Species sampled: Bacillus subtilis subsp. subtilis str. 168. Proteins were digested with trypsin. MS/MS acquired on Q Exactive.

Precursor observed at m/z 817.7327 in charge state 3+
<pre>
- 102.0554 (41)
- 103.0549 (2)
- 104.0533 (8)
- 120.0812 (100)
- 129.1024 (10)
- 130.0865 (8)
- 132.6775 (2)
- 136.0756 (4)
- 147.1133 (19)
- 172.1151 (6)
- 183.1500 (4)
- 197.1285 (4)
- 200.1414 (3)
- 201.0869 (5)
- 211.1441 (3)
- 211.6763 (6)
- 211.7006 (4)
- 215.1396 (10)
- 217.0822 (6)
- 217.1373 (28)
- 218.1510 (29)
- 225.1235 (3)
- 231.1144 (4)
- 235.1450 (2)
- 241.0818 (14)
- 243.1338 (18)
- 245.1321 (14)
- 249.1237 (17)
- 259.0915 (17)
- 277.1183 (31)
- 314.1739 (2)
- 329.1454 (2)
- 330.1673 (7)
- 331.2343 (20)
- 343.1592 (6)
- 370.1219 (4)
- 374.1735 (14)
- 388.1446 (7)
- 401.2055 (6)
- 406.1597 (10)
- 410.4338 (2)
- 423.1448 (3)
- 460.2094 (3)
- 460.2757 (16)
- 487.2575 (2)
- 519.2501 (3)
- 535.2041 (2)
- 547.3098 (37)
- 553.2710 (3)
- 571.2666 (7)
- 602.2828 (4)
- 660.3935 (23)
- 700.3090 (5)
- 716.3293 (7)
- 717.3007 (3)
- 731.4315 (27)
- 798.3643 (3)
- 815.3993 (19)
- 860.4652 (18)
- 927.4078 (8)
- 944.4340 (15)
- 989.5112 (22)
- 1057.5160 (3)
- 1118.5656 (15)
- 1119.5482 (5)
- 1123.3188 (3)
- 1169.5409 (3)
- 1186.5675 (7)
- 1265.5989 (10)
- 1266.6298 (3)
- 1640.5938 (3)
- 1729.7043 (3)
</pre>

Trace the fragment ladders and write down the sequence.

The precursor's neutral mass is 2450.176 Da, given m/z 817.7327 and charge 3+.

We read the y series from the C-terminus, starting from water plus a proton (19.018):
y1 147.1133: +128.0955 = K
y2 218.1510: +71.0377 = A
y3 331.2343: +113.0833 = L/I
y4 460.2757: +129.0414 = E
y5 547.3098: +87.0341 = S
y6 660.3935: +113.0837 = L/I
y7 731.4315: +71.0380 = A
y8 860.4652: +129.0337 = E
y9 989.5112: +129.0460 = E
y10 1118.5656: +129.0544 = E
Gap from the last y ion to MH+: 1332.62 = a stretch of undetermined residues

b ladder (N-terminus first), start = proton (1.007):
b2 245.1321: +244.1248 = possibly F + P, or L/I + M (order not shown)
b3 374.1735: +129.0414 = E
b4 487.2575: +113.0840 = L/I
b5 602.2828: +115.0253 = D
b6 716.3293: +114.0465 = N
b7 815.3993: +99.0700 = V
b8 944.4340: +129.0347 = E
b9 1057.5160: +113.0820 = L/I
b10 1186.5675: +129.0515 = E

Given the precursor mass, the b ion at 1186.5675 and the y ion at 1118.5656 break bonds that are 147.06 apart: F

Putting the steps together: <gap 244.1248>ELDNVELEFEEEALSELAK. This is not a full sequence. Each L may be isoleucine.

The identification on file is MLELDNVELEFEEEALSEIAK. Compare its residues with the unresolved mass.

ML accounts for the 244.1248 gap (calc. 244.125).
The peptide's calculated mass is 2450.177 Da.

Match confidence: 99%
Fragment matches:
ion	m/z
F immonium	120.0812
E immonium	102.0554
y5	547.3098
int(EF)	277.1183
y2	218.1510
a2	217.1373
y7	731.4315
y6	660.3935
y9	989.5112
y3	331.2343
y1	147.1133
b7	815.3993
int(LE)	243.1338
y8	860.4652
int(EF-CO)	249.1237
int(EE)	259.0915
y4	460.2757
y10	1118.5656
b8	944.4340
int(EE-H2O)	241.0818
b2	245.1321
b3	374.1735
int(LE-CO)	215.1396
y1-H2O	129.1024
int(EFE)	406.1597
M immonium	104.0533
y1-NH3	130.0865
b8-NH3	927.4078
b10	1186.5675
b6	716.3293
int(LSE)	330.1673
int(LDN)	343.1592
int(EALS)	401.2055
int(SE)	217.0822
int(EA)	201.0869
b5	602.2828
b7-NH3	798.3643
b9	1057.5160
y2-H2O	200.1414
int(LE-H2O)	225.1235
b10-NH3	1169.5409
int(EFEE)	535.2041
b4	487.2575
int(EAL)	314.1739
int(DNV)	329.1454